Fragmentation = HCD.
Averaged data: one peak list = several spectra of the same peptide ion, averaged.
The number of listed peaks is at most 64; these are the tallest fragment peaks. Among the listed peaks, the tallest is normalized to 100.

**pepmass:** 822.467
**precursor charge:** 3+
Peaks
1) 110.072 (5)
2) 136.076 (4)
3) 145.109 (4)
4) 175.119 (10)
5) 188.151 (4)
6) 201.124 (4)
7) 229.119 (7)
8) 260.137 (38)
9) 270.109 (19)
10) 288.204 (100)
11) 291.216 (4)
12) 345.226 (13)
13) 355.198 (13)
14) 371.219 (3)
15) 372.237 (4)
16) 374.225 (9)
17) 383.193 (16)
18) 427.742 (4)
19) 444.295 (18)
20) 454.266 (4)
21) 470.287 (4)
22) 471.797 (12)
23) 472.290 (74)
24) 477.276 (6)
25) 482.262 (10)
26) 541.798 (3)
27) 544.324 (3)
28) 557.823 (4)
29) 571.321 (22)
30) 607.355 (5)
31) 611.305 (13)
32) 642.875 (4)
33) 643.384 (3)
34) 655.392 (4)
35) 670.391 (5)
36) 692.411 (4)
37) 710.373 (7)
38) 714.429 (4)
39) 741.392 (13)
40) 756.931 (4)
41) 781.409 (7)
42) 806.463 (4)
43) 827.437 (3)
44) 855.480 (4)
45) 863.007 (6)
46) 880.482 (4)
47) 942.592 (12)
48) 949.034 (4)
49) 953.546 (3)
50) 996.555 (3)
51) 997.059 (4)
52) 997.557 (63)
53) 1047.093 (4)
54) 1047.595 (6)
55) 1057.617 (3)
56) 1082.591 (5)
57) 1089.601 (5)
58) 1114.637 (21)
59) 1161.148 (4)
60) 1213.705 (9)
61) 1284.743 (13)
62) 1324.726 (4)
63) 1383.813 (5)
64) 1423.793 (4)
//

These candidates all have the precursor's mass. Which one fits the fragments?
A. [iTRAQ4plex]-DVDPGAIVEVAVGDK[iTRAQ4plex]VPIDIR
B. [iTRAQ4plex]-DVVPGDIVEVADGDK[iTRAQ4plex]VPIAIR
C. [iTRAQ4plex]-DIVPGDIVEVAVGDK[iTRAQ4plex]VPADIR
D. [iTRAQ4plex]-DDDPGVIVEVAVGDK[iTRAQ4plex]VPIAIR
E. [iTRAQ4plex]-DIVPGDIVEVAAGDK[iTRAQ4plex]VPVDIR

Choice C ([iTRAQ4plex]-DIVPGDIVEVAVGDK[iTRAQ4plex]VPADIR).

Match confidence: 0.99
Peak assignments:
- 288.20: y2
- 472.29: b3
- 997.56: y18++
- 260.14: b1
- 571.32: y5
- 1114.64: y9
- 270.11: int. PGD
- 444.30: a3
- 383.19: int. PGDI
- 345.23: a2
- 611.31: int. PGDIVE
- 741.39: b6
- 1284.74: y11
- 942.59: y7
- 471.80: y7++
- 175.12: y1
- 482.26: int. PGDIV
- 1213.71: y10
- 229.12: int. DI
- 1047.60: y19++ M+1
- 863.01: y15++
- 670.39: y6
- 1082.59: b9
- 607.36: y10++
- 1383.81: y12
- 1089.60: b19++
- 642.88: y11++
- 806.46: y14++
- 145.11: cleaved tag
- 1047.09: y19++
- 692.41: y12++
- 949.03: y17++
- 756.93: y13++
- 201.12: int. DI-CO
- 557.82: y9++
- 1057.62: y8
- 544.32: int. VGDK[iTRAQ4plex]
- 643.38: y11++ M+1
- 953.55: b8